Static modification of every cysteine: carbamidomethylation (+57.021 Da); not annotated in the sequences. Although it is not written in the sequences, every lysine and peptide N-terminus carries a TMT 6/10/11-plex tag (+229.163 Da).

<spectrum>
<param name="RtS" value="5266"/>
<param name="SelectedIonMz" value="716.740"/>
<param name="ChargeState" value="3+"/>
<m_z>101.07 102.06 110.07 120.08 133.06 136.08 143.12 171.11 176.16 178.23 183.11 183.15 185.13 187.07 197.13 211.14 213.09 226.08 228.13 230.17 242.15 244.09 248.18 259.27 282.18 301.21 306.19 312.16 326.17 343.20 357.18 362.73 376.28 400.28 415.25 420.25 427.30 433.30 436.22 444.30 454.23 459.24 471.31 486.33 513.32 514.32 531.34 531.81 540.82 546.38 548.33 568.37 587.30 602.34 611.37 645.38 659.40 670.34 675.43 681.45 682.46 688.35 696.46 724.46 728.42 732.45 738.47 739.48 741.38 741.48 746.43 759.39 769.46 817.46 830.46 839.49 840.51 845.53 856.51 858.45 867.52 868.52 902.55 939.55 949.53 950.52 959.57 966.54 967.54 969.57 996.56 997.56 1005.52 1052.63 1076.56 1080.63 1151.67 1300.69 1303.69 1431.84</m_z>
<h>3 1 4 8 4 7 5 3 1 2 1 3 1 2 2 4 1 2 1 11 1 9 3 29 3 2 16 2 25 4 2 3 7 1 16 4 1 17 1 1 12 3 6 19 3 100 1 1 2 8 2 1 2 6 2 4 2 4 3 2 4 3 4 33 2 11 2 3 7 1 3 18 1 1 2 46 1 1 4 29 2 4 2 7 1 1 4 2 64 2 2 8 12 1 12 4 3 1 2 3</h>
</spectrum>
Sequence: NDQTAVFALGGLGEIGK, high
Mods: only the fixed ones | Monoisotopic mass: 2147.1992 Da | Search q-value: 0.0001 | From protein: Ribonuclease J1 (rnjA, Q45493) | Taxon: Bacillus subtilis | Neutral mass: 2147.198 Da | Order taken from the database: none
Fragment annotation:
b6 858.45
b5 759.39
y2 433.30
b8 1076.56
b7 1005.52
tag ion 230.17
y5 732.45
Imm-F 120.08
y3 546.38
y1 376.28
b5-H2O 741.38
y16^3+ 602.34
b4-H2O 670.34
y8 959.57
b2 459.24
Imm-Q 101.07
b4 688.35
y4 675.43
GLGE internal 357.18
y7 902.55
b3 587.30
a6 830.46
b11 1303.69
Imm-E 102.06
LGG internal 228.13
ALG internal 242.15
y6 845.53

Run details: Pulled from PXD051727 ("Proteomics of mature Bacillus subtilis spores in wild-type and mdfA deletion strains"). Taxon: Bacillus subtilis PY79. Conditions of this sample: strain: PY79; material: mature spores; extract: high pH reversed-phase peptide fraction; fraction: 5. Proteolysis: trypsin. Measurements were performed with Orbitrap Fusion as the instrument.